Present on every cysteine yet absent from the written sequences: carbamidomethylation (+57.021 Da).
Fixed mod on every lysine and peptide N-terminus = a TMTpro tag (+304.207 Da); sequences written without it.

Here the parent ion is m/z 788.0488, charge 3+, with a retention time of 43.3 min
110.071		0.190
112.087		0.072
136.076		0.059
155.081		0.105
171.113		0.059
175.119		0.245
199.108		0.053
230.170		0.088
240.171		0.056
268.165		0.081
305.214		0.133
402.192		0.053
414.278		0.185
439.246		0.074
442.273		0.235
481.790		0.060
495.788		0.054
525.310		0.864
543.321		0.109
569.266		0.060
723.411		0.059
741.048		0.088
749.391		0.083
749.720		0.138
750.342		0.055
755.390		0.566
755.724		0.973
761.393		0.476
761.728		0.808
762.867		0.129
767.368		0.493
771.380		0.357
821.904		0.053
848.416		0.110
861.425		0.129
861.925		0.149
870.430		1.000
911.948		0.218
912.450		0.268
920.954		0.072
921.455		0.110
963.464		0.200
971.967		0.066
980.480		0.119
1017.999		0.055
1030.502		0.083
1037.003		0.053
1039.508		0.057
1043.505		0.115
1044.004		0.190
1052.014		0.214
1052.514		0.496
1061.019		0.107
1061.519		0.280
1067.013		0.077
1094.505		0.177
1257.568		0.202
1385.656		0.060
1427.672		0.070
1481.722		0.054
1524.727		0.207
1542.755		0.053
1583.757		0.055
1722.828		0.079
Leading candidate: HT[Phospho]PTPGIYMGRPTYGSSR
Confidence: likely
Lower-ranked matches: HTPT[Phospho]PGIYMGRPTYGSSR (long shot)
Organism: Homo sapiens
Precursor neutral mass: 2361.125 Da
Peak annotations (best match): y1 175.119 | y5 569.266 | y7 767.368 | y14++ 771.380 | y15++ 821.904 | y16++ 870.430 | b1 442.273 | b17++ 1094.505 | y7-NH3 750.342 | y9-NH3 963.464 | y11-NH3 1257.568 | y13-NH3 1427.672 | y14-NH3 1524.727 | y14-NH3++ 762.867 | y16-NH3 1722.828 | y16-H2O++ 861.425 | y16-NH3++ 861.925 | y17-H3PO4++ 911.948 | b2-H3PO4 525.310 | b4-H3PO4 723.411 | b4-H2O++ 402.192 | b6-H3PO4++ 439.246 | b7-H3PO4++ 495.788 | a1 414.278 | prec-H3PO4+++ 755.390 | PG internal 155.081 | GI internal 171.113 | PT internal 199.108 | PGI internal 268.165 | immonium H 110.071 | immonium R-NH3 112.087 | immonium Y 136.076 | whole tag 305.214 | prec-H3PO4+++ isotope 755.724 | y17-H3PO4++ isotope 912.450

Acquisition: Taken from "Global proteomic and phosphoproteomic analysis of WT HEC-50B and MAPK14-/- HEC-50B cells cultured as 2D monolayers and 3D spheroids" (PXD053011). Biological source: Homo sapiens. The sample: strain: HEC-50B; material: cells; time: 12 days culture; extract: phosphopeptides (Fe-NTA enrichment); mixed conditions: wild type and MAPK14 knockout, 2D monolayer and 3D spheroid; fraction: 2. The protease used was trypsin. Fragmentation was carried out by HCD, with Orbitrap Exploris 480 as the instrument.